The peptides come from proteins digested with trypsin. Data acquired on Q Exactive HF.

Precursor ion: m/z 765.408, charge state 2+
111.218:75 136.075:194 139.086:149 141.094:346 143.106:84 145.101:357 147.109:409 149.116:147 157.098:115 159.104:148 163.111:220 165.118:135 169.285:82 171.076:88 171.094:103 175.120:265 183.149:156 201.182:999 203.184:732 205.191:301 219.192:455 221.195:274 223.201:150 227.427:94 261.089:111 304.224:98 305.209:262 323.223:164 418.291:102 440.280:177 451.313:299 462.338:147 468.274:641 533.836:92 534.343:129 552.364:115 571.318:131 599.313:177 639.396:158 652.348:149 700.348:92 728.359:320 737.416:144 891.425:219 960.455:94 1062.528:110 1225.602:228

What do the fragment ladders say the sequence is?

At charge 2+, a precursor m/z of 765.408 gives a neutral mass of 1528.801 Da.

y series, read from the C-terminus, beginning at water plus a proton (19.018):
y1 451.313: +432.295 = K(+304.21)
y2 552.364: +101.051 = T
y3 639.396: +87.032 = S
y(n) 1062.528: +423.132 = a gap of unknown composition
MH+ minus the last y ion: 467.28 = Y with the terminal +304.21

We read the b series from the N-terminus, starting from a proton (1.007):
b1 468.274: +467.267 = Y with the terminal +304.21
b2 599.313: +131.039 = M
b3 728.359: +129.046 = E
b4 891.425: +163.066 = Y
What is left from the last b ion to MH+ less water: 620.37 = a gap of unknown composition

Matched to [iTRAQ8plex]-YMEYSTK[iTRAQ8plex], 1528.806 Da calc.

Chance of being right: 98%
Fragment ions: 468.274 b1, 728.359 b3, 451.313 y1, 305.209 whole tag, 891.425 b4, 136.075 Y immonium, 599.313 b2, 440.280 a1, 639.396 y3, 571.318 a2, 552.364 y2, 1062.528 y6, 960.455 b5-H2O